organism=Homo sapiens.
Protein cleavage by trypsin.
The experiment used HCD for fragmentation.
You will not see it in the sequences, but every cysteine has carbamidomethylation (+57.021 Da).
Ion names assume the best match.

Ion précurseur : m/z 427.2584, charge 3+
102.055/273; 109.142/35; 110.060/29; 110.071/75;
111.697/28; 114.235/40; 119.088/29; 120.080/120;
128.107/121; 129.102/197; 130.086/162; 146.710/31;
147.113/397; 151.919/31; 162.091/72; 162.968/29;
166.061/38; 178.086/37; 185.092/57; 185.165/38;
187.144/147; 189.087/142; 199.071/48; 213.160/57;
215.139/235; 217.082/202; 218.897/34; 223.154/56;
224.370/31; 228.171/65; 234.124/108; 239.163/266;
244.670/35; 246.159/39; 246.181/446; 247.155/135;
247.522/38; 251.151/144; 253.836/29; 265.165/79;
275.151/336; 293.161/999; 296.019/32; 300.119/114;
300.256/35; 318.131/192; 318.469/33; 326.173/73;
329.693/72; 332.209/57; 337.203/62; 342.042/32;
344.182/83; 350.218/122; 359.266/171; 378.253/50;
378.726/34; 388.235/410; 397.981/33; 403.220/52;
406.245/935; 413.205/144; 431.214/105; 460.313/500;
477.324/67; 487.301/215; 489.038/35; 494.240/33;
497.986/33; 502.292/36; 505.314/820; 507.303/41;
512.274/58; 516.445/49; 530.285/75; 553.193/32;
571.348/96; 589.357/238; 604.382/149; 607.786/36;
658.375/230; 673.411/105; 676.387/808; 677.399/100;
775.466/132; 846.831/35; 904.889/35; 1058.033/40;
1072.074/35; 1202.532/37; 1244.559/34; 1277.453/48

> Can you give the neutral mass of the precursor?
The value is 1278.753 Da, the product of (m/z − 1.00728) and 3.

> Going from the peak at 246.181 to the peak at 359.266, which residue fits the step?
Delta = 113.085; match: leucine or isoleucine (L/I) (residue mass 113.084).

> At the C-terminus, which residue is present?
Lysine (K)

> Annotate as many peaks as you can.
- 147.113: y1+ +K
- 246.181: y2+ +V
- 359.266: y3+ +L
- 460.313: y4+ +T
- 589.357: y5+ +E
- 676.387: y6+ +S
- 388.235: y7++ +V
- 293.161: b2+ +[+42.0106]-LH
- 406.245: b3+ +I
- 505.314: b4+ +V
- 604.382: b5+ +V
- 129.102: y1-H2O+
- 130.086: y1-NH3+
- 228.171: y2-H2O+
- 571.348: y5-H2O+
- 658.375: y6-H2O+
- 329.693: y6-H2O++
- 275.151: b2-H2O+
- 487.301: b4-H2O+
- 673.411: b6-H2O+
- 337.203: b6-H2O++
- 128.107: a1+
- 265.165: a2+
- 378.253: a3+
- 185.165: int IV-CO
- 187.144: int TL-CO
- 189.087: int SE-CO
- 199.071: int SE-H2O
- 213.160: int IV
- 215.139: int TL
- 217.082: int SE
- 223.154: int HI-CO
- 251.151: int HI
- 300.119: int SET-H2O
- 318.131: int SET
- 326.173: int ETL-H2O
- 344.182: int ETL
- 350.218: int HIV
- 431.214: int SETL
- 102.055: immonium E
- 110.071: immonium H

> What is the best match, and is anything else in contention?
1. [+42.0106]-LHIVVSETLVK (secure, 99%)

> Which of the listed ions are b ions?
b2, b3, b4 and b5.

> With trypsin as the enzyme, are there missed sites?
No missed sites.